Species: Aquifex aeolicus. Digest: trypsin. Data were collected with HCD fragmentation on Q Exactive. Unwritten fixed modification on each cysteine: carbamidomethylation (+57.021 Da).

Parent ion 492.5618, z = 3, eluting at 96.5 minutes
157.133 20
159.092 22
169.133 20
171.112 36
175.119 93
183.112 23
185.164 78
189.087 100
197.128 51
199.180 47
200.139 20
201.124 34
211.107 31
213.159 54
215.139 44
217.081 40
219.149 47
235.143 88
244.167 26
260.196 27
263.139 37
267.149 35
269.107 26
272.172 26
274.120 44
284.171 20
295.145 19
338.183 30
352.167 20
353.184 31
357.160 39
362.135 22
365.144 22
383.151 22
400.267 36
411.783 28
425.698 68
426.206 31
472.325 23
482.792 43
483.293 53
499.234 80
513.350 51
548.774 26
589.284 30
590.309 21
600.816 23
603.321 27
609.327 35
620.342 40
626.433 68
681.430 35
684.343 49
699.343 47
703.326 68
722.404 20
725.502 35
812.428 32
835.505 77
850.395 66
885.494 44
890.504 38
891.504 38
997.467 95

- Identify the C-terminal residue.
  Arginine [R].

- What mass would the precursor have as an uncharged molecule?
  1474.664 Da, found by subtracting 1.00728 from the m/z and multiplying the difference by 3.

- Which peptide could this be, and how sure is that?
  DTYVFFNNHYR, probability 99%

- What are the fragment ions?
  y_1 +R 175.119, y_2 +Y 338.183, y_4 +NH 589.284, y_4^2 295.145, y_5 +N 703.326, y_5^2 352.167, y_6 +F 850.395, y_6^2 425.698, y_7 +F 997.467, y_7^2 499.234, y_8^2 +V 548.774, b_2 +DT 217.081, b_3-H2O 362.135, a_2 189.087

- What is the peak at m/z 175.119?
  What appears at m/z 175.119 is y_1, namely the last residue (R), charge 1+.